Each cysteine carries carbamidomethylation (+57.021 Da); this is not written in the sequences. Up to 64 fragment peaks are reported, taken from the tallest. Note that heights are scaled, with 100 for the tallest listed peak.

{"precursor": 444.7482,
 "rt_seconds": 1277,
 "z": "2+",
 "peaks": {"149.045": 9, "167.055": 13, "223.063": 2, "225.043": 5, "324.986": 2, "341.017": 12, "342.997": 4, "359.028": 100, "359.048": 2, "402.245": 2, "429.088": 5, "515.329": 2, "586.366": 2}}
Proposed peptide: GSSAALGVAR
ID confidence: 90%
Modifications: none
Formula: C36H65N13O13
Monoisotopic mass: 887.4825 Da
Precursor mass error: -0.7 ppm
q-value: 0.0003
Protein match: Two-component phosphorelay intermediate involved in MAP kinase cascade regulation (A0A0F7SV62)
Location: 96-105
Organism: Phaffia rhodozyma
Observed mass: 887.482 Da
Fragment matches:
402.245 y(4)
515.329 y(5)
586.366 y(6)

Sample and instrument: The specimen is from Phaffia rhodozyma. Sample conditions: strain: CBS 6938; material: cells; time: 12 h culture; extract: K-ε-GG ubiquitin remnant peptide enrichment. Proteins were cut into peptides with trypsin. Instrument: Q Exactive HF-X, HCD.